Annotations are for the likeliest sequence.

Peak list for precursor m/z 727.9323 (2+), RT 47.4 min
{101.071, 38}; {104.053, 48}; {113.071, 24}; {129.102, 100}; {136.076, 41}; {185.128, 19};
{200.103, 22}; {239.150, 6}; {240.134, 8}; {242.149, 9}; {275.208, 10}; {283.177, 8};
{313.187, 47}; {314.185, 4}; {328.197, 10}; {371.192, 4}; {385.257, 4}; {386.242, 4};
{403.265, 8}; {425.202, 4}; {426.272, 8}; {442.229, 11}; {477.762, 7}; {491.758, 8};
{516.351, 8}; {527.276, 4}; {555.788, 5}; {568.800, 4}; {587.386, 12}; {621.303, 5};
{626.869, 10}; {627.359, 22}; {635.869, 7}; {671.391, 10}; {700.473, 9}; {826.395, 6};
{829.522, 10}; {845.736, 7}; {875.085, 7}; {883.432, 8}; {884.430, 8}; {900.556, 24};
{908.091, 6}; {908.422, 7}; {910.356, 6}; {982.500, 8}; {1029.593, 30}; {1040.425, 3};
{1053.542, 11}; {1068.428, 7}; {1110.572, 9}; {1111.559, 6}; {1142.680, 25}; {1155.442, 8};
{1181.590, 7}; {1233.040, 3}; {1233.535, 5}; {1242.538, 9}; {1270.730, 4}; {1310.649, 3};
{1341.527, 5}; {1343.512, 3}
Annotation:
275.208 → y2
403.265 → y3
516.351 → y4
587.386 → y5
700.473 → y6
829.522 → y7
900.556 → y8
1029.593 → y9
1142.680 → y10
1270.730 → y11
635.869 → y11(2+)
671.391 → y12(2+)
185.128 → b2
313.187 → b3
426.272 → b4
129.102 → y1-H2O
385.257 → y3-H2O
386.242 → y3-NH3
626.869 → y11-H2O(2+)
627.359 → y11-NH3(2+)
371.192 → int QLE
442.229 → int AQLE
101.071 → imm Q
ID: IAQLEAELALQKK
How sure: near certain
PTMs: none
Theoretical neutral mass: 1453.8504 Da
Intensity explained: 54%
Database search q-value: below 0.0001
Protein match: Pre-mRNA-splicing regulator WTAP (Wtap, Q9ER69)
Observed mass: 1453.850 Da

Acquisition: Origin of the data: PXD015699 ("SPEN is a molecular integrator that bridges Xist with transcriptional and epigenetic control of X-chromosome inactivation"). Species: Mus musculus. Peptides were generated by digestion with trypsin. MS/MS on Q Exactive HF-X, fragmentation by HCD.